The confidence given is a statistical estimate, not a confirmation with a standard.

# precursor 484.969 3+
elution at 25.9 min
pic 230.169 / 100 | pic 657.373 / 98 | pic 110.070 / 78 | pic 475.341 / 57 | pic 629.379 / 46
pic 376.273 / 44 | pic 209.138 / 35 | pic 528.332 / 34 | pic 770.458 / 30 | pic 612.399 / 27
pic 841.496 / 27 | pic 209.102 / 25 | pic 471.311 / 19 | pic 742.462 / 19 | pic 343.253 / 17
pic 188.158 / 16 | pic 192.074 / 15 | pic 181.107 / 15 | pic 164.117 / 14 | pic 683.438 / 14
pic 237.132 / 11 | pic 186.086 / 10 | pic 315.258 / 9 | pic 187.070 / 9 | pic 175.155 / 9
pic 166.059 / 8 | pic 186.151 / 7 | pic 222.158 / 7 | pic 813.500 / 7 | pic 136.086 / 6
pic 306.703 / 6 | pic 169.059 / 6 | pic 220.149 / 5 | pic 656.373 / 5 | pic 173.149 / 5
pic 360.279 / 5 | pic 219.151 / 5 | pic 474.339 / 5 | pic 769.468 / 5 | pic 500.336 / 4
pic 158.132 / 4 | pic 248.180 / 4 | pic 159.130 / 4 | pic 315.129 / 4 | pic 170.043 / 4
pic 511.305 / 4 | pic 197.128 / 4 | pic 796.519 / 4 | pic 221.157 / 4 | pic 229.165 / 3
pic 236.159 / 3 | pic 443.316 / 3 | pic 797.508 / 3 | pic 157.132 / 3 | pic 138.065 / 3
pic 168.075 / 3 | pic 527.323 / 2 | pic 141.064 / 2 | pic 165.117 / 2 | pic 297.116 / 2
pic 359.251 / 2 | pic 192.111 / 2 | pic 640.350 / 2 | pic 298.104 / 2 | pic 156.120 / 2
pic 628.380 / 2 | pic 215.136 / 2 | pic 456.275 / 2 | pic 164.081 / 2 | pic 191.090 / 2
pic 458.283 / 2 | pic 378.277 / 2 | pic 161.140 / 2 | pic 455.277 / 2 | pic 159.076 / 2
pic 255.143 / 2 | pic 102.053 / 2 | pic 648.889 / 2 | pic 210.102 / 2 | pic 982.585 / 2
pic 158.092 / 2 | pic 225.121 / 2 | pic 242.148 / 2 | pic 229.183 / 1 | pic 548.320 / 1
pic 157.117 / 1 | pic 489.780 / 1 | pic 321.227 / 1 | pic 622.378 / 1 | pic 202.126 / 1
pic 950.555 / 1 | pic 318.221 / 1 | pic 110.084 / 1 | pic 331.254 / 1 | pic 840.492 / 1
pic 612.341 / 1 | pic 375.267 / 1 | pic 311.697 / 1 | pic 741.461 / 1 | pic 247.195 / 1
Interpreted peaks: 230.169 (cleaved tag) | 657.373 (b4+) | 110.070 (Imm-H) | 475.341 (y2+) | 629.379 (a4+) | 376.273 (y1+) | 209.138 (internal-HV-CO) | 528.332 (b3+) | 770.458 (b5+) | 612.399 (y3+) | 841.496 (b6+) | 209.102 (internal-AH) | 471.311 (b2+) | 742.462 (a5+) | 343.253 (b1+) | 181.107 (internal-AH-CO) | 683.438 (y4+) | 237.132 (internal-HV) | 186.086 (internal-QG) | 315.258 (a1+) | 187.070 (internal-GE) | 813.500 (a6+) | 306.703 (y3++) | 169.059 (internal-GE-H2O) | 500.336 (a3+) | 315.129 (internal-QGE) | 511.305 (b3-NH3+) | 796.519 (y5+) | 443.316 (a2+) | 297.116 (internal-QGE-H2O) | 359.251 (y1-NH3+) | 640.350 (b4-NH3+) | 159.076 (internal-GE-CO) | 102.053 (Imm-E) | 982.585 (y7+) | 158.092 (internal-QG-CO) | 489.780 (b7++)
Assignment: [TMT6plex]-LQGEIAHVK[TMT6plex]
Estimated probability: 0.99
Calculated mass: 1451.8866 Da; Intensity explained: 78%; Bond coverage: 8 of 8; Measured neutral mass: 1451.885 Da; Order taken from the database: none

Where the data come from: Sample conditions: organism: Haematococcus pluvialis; material: extracellular vesicles from culture medium; treatment: high light (350 µmol/m2/s) and sodium acetate (45 mM) stress; extract: exosome protein extraction kit, tryptic peptides; method: TMT labelling, HPLC fractionation, LC-MS/MS. The proteins underwent trypsin digestion.